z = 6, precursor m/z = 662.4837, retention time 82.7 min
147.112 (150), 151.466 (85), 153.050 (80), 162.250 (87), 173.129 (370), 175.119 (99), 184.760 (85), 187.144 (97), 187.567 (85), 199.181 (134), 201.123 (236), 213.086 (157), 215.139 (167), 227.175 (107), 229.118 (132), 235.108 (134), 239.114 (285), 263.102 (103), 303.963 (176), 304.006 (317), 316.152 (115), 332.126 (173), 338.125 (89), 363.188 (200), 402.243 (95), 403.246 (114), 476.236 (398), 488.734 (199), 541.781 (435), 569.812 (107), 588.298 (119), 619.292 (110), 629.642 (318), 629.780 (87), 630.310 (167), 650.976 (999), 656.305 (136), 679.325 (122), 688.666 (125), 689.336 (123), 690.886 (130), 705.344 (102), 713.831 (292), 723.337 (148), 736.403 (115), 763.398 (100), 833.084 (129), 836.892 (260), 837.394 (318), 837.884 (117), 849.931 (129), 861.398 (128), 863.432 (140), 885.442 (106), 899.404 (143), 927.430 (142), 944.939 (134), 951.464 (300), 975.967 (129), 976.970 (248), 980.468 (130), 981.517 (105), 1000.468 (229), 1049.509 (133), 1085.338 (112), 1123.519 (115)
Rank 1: THSDSKPYGPTSVSLDFSLPGM[+15.9949]EHVYGIPEHADNLR, probability 0.90
Formula: C174H261N47O58S; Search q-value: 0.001; Protein match: Neutral alpha-glucosidase AB (GANAB, F1N6Y1); Position in protein: 254-289; Taxon: Bos taurus; Precursor neutral mass: 3968.859 Da; Order not fixed by the main ion series: T1-H2, S3-K6, P7-S12, S14-D16, F17-S18, G21-I28, P29-E30, H31-D33, N34-L35
Peak identities: 175.119 is y1, 239.114 is b2, 316.152 is int(SLD), 363.188 is y6(2+), 402.243 is y3, 476.236 is y8(2+), 629.780 is b12(2+), 650.976 is y17(3+), 656.305 is b6, 679.325 is b13(2+), 688.666 is y18(3+), 713.831 is b14-H2O(2+), 836.892 is b16(2+), 837.394 is y7-NH3, 899.404 is b8-NH3, 927.430 is y16(2+), 944.939 is b18-H2O(2+), 951.464 is y8, 975.967 is y17(2+)

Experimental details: The material is from Bos taurus. Sample conditions: material: testes parenchyma. The digest was prepared with trypsin. The measurements used Q Exactive as the mass spectrometer and HCD for fragmentation.